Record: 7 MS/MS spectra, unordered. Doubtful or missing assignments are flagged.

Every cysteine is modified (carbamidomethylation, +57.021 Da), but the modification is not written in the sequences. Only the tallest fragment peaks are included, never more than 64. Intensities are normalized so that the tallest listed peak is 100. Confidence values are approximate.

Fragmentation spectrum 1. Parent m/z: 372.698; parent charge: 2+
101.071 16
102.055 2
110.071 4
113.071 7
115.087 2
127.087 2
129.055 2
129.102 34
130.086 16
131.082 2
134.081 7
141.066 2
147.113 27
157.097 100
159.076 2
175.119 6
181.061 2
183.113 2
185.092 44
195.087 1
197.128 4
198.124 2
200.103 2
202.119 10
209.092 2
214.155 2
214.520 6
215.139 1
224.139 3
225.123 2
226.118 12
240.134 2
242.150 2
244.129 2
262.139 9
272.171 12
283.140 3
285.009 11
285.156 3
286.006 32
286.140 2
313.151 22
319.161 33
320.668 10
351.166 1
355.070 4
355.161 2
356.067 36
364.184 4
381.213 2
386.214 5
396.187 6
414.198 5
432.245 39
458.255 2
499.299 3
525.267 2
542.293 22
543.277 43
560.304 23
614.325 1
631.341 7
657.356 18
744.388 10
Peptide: SPQIGDK
Certainty: near certain
Other contenders: none found
Fragment matches: imm Q at 101.071, y1-H2O at 129.102, y1-NH3 at 130.086, y1 at 147.113, a2 at 157.097, b2 at 185.092, int. PQ-CO at 198.124, int. QI-CO at 214.155, int. PQ at 226.118, int. QI at 242.150, y2-H2O at 244.129, y2 at 262.139, a3 at 285.156, int. IGD at 286.140, b3 at 313.151, y3 at 319.161, y6-NH3²⁺ at 320.668, precursor-NH3²⁺ at 364.184, int. QIGD at 414.198, y4 at 432.245, y5-H2O at 542.293, y5-NH3 at 543.277, y5 at 560.304, y6 at 657.356, precursor at 744.388

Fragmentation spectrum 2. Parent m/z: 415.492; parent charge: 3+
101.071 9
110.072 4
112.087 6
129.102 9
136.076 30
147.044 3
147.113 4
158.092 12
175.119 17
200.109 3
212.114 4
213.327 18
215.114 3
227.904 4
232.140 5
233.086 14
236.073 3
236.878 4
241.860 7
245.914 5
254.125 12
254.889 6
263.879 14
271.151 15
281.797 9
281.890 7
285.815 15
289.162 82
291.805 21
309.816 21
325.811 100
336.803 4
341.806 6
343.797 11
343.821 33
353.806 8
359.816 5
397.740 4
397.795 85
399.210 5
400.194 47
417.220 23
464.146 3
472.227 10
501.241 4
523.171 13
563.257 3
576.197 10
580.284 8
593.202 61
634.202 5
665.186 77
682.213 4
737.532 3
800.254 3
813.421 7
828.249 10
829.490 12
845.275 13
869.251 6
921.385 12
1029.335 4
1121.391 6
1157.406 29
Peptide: NRPEDYQGGR plus an iron(III) ion in place of three protons (+52.911 Da), site not determined
Certainty: very likely
Other contenders: none found
Fragment matches: imm Q at 101.071, imm R-NH3 at 112.087, imm Y at 136.076, y1-NH3 at 158.092, y1 at 175.119, y2-NH3 at 215.114, y2 at 232.140, b2-NH3 at 254.125, b2 at 271.151, y3 at 289.162, y4-H2O at 399.210, y4-NH3 at 400.194, y4 at 417.220, y5-NH3 at 563.257, y5 at 580.284, b5 at 665.186, a6 at 800.254, b6 at 828.249

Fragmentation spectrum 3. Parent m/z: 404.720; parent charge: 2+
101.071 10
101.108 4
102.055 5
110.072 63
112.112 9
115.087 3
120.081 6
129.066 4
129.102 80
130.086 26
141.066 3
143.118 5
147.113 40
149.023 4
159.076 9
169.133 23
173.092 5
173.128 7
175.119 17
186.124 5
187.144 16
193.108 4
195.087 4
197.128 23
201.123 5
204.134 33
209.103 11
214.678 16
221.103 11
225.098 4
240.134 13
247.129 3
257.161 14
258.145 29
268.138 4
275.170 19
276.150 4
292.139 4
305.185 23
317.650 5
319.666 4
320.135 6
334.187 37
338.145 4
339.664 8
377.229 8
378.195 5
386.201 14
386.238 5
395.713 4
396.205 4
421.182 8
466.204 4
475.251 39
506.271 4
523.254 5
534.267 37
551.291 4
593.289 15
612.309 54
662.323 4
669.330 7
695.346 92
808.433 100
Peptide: (+26.02)-LGHAEQK
Certainty: very likely
Other contenders: none found
Fragment matches: imm Q at 101.071, imm K at 101.108, imm E at 102.055, imm H at 110.072, a1 at 112.112, y1-H2O at 129.102, y1-NH3 at 130.086, y1 at 147.113, a2 at 169.133, int. GH at 195.087, b2 at 197.128, int. HA at 209.103, y2-H2O at 257.161, y2-NH3 at 258.145, y2 at 275.170, int. HAE-H2O at 320.135, b3 at 334.187, int. HAE at 338.145, y3-H2O at 386.201, precursor-H2O²⁺ at 395.713, precursor-NH3²⁺ at 396.205, int. HAEQ at 466.204, y4 at 475.251, a5 at 506.271, b5 at 534.267, y5 at 612.309, b6 at 662.323, y6 at 669.330, precursor at 808.433

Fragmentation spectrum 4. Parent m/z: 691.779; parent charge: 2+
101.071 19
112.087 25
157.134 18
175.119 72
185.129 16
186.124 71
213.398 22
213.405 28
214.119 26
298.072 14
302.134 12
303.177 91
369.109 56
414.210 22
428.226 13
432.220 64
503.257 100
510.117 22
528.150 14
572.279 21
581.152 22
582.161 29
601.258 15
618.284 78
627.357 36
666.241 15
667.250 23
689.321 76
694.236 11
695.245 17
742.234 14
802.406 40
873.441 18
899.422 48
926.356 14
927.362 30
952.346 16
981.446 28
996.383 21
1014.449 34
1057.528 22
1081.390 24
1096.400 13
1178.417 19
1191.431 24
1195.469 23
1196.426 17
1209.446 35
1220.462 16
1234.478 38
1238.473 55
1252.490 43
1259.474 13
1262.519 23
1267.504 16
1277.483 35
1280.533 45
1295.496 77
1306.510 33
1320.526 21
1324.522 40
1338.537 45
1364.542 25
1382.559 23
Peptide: NVQDAIADAEQR + an iron(III) ion in place of three protons (+52.911 Da) (site open)
Certainty: very likely
Other contenders: none found
Fragment matches: imm Q at 101.071, imm R-NH3 at 112.087, y1 at 175.119, a2 at 186.124, b2 at 214.119, y2 at 303.177, y3-H2O at 414.210, y3 at 432.220, y4 at 503.257, b4 at 510.117, b5 at 581.152, y5-NH3 at 601.258, y5 at 618.284, a6 at 666.241, y6 at 689.321, b6 at 694.236, y7 at 802.406, y8 at 873.441, precursor at 1382.559

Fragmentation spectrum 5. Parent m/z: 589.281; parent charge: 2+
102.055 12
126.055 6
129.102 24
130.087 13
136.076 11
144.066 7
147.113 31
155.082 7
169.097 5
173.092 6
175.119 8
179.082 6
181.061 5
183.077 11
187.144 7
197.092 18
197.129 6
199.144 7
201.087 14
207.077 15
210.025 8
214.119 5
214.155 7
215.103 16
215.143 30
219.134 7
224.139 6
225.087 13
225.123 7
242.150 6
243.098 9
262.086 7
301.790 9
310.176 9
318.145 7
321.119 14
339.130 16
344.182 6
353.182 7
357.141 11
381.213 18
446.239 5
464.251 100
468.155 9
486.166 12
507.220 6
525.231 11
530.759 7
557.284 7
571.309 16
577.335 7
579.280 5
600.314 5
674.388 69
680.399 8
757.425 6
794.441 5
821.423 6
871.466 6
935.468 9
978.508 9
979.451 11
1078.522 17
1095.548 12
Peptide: (+42.01)-EANM(+15.99)PLPGYK
Certainty: toss-up
Other contenders: none found
Fragment matches: imm E at 102.055, y1-H2O at 129.102, y1-NH3 at 130.087, imm Y at 136.076, a1 at 144.066, y1 at 147.113, int. PG at 155.082, a2 at 215.103, b2-H2O at 225.087, b2 at 243.098, int. NM(+15.99) at 262.086, y2 at 310.176, int. PGY at 318.145, b3-H2O at 339.130, b3 at 357.141, y4-H2O at 446.239, y4 at 464.251, b4-H2O at 486.166, precursor-CH4SO²⁺ at 557.284, y5 at 577.335, y6 at 674.388, y7-CH4SO at 757.425, y7 at 821.423, y8-CH4SO at 871.466, y8 at 935.468

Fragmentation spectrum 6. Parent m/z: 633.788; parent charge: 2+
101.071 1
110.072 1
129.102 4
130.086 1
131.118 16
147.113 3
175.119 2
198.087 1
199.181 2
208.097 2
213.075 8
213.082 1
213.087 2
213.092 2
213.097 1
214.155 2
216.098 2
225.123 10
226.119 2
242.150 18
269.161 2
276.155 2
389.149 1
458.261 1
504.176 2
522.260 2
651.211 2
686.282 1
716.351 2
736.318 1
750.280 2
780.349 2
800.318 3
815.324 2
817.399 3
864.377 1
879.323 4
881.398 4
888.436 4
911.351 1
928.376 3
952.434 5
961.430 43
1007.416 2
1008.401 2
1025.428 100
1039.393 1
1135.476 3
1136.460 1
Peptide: IQPQM(+31.99)DM(+15.99)VEK
Certainty: very likely
Other contenders: none found
Fragment matches: imm Q at 101.071, y1-H2O at 129.102, y1-NH3 at 130.086, y1 at 147.113, a2 at 214.155, b2-NH3 at 225.123, int. QP at 226.119, b2 at 242.150, y2 at 276.155, int. PQM(+31.99) at 389.149, y4-CH4SO at 458.261, int. PQM(+31.99)D at 504.176, y4 at 522.260, int. PQM(+31.99)DM(+15.99) at 651.211, y6-CH4SO at 736.318, int. PQM(+31.99)DM(+15.99)V at 750.280, y6 at 800.318, y7-CH4SO at 864.377, y7-NH3 at 911.351, y7 at 928.376, y8-CH4SO at 961.430, y8-H2O at 1007.416, y8-NH3 at 1008.401, y8 at 1025.428, y9-H2O at 1135.476, y9-NH3 at 1136.460

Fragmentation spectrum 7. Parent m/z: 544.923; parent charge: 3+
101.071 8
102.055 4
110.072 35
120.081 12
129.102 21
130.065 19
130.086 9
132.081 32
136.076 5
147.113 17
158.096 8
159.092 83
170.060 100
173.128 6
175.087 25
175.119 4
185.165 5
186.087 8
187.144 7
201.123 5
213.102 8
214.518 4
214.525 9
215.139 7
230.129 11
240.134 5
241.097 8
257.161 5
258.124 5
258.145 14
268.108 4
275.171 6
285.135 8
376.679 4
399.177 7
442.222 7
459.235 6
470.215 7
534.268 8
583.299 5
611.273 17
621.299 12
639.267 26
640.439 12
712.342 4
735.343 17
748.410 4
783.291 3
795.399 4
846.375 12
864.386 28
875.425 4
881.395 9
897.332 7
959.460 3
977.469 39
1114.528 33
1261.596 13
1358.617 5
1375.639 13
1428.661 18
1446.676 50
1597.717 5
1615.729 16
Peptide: WANFHLENSGW(+15.99)QK
Certainty: likely
Other contenders: none found
Fragment matches: imm Q at 101.071, imm E at 102.055, imm H at 110.072, imm F at 120.081, y1-H2O at 129.102, y1-NH3 at 130.086, y1 at 147.113, imm W at 159.092, int. AN at 186.087, a2 at 230.129, y2-H2O at 257.161, b2 at 258.124, y2-NH3 at 258.145, y2 at 275.171, int. FH at 285.135, b6-NH3²⁺ at 376.679, int. NFH at 399.177, y3-H2O at 459.235, int. ANFH at 470.215, y4 at 534.268, y5 at 621.299, b5-NH3 at 639.267, y6 at 735.343, y7-H2O at 846.375, y7 at 864.386, b7-NH3 at 881.395, y8-H2O at 959.460, y8 at 977.469, y9 at 1114.528, y10 at 1261.596, y11 at 1375.639, y12-H2O at 1428.661, y12 at 1446.676

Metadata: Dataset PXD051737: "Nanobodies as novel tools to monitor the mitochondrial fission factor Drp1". Source organism: Homo sapiens. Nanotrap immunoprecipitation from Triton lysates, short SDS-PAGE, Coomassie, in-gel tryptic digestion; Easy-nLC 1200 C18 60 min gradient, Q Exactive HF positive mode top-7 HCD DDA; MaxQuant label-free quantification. Cleaved with trypsin. MS used: Q Exactive HF. Charge deconvolution was applied to those fragments whose charge was readable.